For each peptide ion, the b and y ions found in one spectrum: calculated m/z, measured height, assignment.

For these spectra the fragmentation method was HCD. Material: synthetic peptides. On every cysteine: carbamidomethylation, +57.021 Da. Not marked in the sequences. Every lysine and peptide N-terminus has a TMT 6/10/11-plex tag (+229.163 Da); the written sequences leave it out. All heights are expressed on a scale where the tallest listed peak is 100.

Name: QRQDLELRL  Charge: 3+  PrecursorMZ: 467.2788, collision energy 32
132.1019 (rel. 14) <y1>
257.6686 (rel. 16) <b2²⁺>
288.2030 (rel. 21) <y2>
321.6979 (rel. 5) <b3²⁺>
358.2288 (rel. 6) <b1>
379.2113 (rel. 100) <b4²⁺>
401.2871 (rel. 40) <y3>
435.7534 (rel. 13) <b5²⁺>
500.2747 (rel. 79) <b6²⁺>
514.3299 (rel. 7) <b2>
521.8038 (rel. 2) <y8²⁺>
530.3297 (rel. 35) <y4>
556.8167 (rel. 16) <b7²⁺>
643.4138 (rel. 36) <y5>
758.4407 (rel. 9) <y6>
886.4993 (rel. 4) <y7>

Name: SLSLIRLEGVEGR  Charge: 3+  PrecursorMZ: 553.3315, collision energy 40
175.1190 (rel. 38) <y1>
232.1404 (rel. 100) <y2>
317.2022 (rel. 15) <b1>
361.1830 (rel. 9) <y3>
430.2863 (rel. 18) <b2>
450.2974 (rel. 15) <b6²⁺>
458.2540 (rel. 4) <y8²⁺>
460.2514 (rel. 5) <y4>
506.8394 (rel. 3) <b7²⁺>
514.7960 (rel. 2) <y9²⁺>
517.2729 (rel. 26) <y5>
517.3184 (rel. 40) <b3>
571.3608 (rel. 20) <b8²⁺>
599.8715 (rel. 31) <b9²⁺>
614.8541 (rel. 8) <y11²⁺>
630.4024 (rel. 69) <b4>
646.3155 (rel. 33) <y6>
649.4057 (rel. 17) <b10²⁺>
671.3961 (rel. 8) <y12²⁺>
713.9270 (rel. 26) <b11²⁺>
742.4377 (rel. 17) <b12²⁺>
743.4865 (rel. 16) <b5>
759.3995 (rel. 41) <y7>
1141.7142 (rel. 3) <b8>
1198.7357 (rel. 3) <b9>

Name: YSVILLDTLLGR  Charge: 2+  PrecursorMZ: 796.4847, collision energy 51
175.1190 (rel. 57) <y1>
232.1404 (rel. 22) <y2>
345.2245 (rel. 12) <y3>
393.2336 (rel. 55) <b1>
458.3085 (rel. 8) <y4>
480.2656 (rel. 91) <b2>
559.3562 (rel. 46) <y5>
579.3340 (rel. 100) <b3>
674.3832 (rel. 5) <y6>
692.4180 (rel. 80) <b4>
805.5021 (rel. 26) <b5>
900.5513 (rel. 2) <y8>
918.5862 (rel. 2) <b6>
1033.6132 (rel. 6) <b7>

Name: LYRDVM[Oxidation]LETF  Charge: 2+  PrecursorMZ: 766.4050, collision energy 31
166.0863 (rel. 29) <y1>
267.1339 (rel. 48) <y2>
343.2543 (rel. 16) <b1>
396.1765 (rel. 3) <y3>
438.7607 (rel. 9) <b5²⁺>
506.3176 (rel. 5) <b2>
509.2606 (rel. 1) <y4>
512.2784 (rel. 21) <b6²⁺>
568.8204 (rel. 13) <b7²⁺>
633.3417 (rel. 100) <b8²⁺>
683.8655 (rel. 49) <b9²⁺>
755.3644 (rel. 3) <y6>
777.4457 (rel. 23) <b4>
876.5141 (rel. 6) <b5>
1023.5494 (rel. 5) <b6>
1026.4924 (rel. 1) <y8>
1136.6335 (rel. 5) <b7>
1189.5558 (rel. 6) <y9>
1265.6761 (rel. 14) <b8>
1366.7238 (rel. 3) <b9>

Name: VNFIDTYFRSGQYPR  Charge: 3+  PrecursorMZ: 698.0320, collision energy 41
175.1190 (rel. 56) <y1>
272.1717 (rel. 47) <y2>
329.2386 (rel. 51) <b1>
432.2278 (rel. 5) <y7²⁺>
435.2350 (rel. 14) <y3>
443.2816 (rel. 71) <b2>
505.7620 (rel. 6) <y8²⁺>
563.2936 (rel. 2) <y4>
587.2936 (rel. 6) <y9²⁺>
590.3500 (rel. 72) <b3>
620.3151 (rel. 21) <y5>
637.8174 (rel. 100) <y10²⁺>
693.3744 (rel. 3) <b9²⁺>
695.3309 (rel. 6) <y11²⁺>
703.4340 (rel. 17) <b4>
707.3471 (rel. 43) <y6>
751.8730 (rel. 3) <y12²⁺>
765.4011 (rel. 4) <b11²⁺>
818.4610 (rel. 54) <b5>
825.4072 (rel. 5) <y13²⁺>
829.4304 (rel. 19) <b12²⁺>
863.4482 (rel. 1) <y7>
882.4286 (rel. 9) <y14²⁺>
910.9621 (rel. 2) <b13²⁺>
919.5087 (rel. 13) <b6>
959.4885 (rel. 6) <b14²⁺>
1010.5167 (rel. 2) <y8>
1082.5720 (rel. 4) <b7>
1229.6404 (rel. 1) <b8>

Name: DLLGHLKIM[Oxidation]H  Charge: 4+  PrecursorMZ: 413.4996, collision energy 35
156.0768 (rel. 67) <y1>
303.1122 (rel. 5) <y2>
341.8705 (rel. 8) <y6³⁺>
345.1971 (rel. 75) <b1>
383.2265 (rel. 37) <b5²⁺>
412.6007 (rel. 46) <b7³⁺>
439.7685 (rel. 6) <b6²⁺>
443.7727 (rel. 7) <y5²⁺>
450.2954 (rel. 7) <b8³⁺>
458.2812 (rel. 100) <b2>
512.3022 (rel. 5) <y6²⁺>
540.8129 (rel. 10) <y7²⁺>
571.3653 (rel. 24) <b3>
618.3975 (rel. 4) <b7²⁺>
628.3867 (rel. 69) <b4>
765.4457 (rel. 5) <b5>

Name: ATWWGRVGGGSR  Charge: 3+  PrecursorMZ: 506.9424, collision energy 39
175.1190 (rel. 73) <y1>
262.1510 (rel. 3) <y2>
266.6455 (rel. 2) <y6²⁺>
301.2073 (rel. 29) <b1>
319.1725 (rel. 6) <y3>
344.6961 (rel. 5) <y7²⁺>
373.2068 (rel. 10) <y8²⁺>
376.1939 (rel. 20) <y4>
402.2550 (rel. 73) <b2>
433.2154 (rel. 100) <y5>
466.2465 (rel. 12) <y9²⁺>
494.2717 (rel. 41) <b6²⁺>
532.2838 (rel. 78) <y6>
543.8060 (rel. 3) <b7²⁺>
559.2861 (rel. 18) <y10²⁺>
572.3167 (rel. 6) <b8²⁺>
588.3343 (rel. 84) <b3>
600.8274 (rel. 12) <b9²⁺>
609.8100 (rel. 24) <y11²⁺>
629.3381 (rel. 30) <b10²⁺>
672.8541 (rel. 41) <b11²⁺>
745.4064 (rel. 4) <y8>
774.4136 (rel. 12) <b4>
831.4351 (rel. 9) <b5>

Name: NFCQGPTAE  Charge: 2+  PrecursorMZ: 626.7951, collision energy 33
148.0604 (rel. 21) <y1>
219.0975 (rel. 27) <y2>
320.1452 (rel. 2) <y3>
344.2131 (rel. 14) <b1>
417.1980 (rel. 16) <y4>
474.2195 (rel. 6) <y5>
491.2816 (rel. 27) <b2>
651.3122 (rel. 52) <b3>
779.3708 (rel. 79) <b4>
836.3922 (rel. 100) <b5>
1034.4927 (rel. 12) <b7>